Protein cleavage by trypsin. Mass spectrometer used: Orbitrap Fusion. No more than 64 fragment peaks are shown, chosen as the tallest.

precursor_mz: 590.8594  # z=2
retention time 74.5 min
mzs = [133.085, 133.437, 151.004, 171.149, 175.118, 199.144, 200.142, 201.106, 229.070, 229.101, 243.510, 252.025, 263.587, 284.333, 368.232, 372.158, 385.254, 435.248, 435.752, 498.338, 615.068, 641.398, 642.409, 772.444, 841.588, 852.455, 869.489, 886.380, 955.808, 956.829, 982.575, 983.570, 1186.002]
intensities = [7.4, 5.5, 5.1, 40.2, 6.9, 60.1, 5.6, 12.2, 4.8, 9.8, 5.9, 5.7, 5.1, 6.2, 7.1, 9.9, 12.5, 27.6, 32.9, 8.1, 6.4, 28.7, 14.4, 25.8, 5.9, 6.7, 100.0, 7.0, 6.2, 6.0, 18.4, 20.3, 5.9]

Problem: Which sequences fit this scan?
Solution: VVLPME[+14.0157]LPIR (highly likely)

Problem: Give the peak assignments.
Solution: 869.489 y7 | 199.144 b2 | 171.149 a2 | 641.398 y5 | 435.248 y7(2+) | 772.444 y6 | 982.575 y8 | 385.254 y3 | 201.106 PM-CO internal | 372.158 PME[+14.0157] internal | 229.101 PM internal | 498.338 y4 | 368.232 y3-NH3 | 175.118 y1 | 852.455 y7-NH3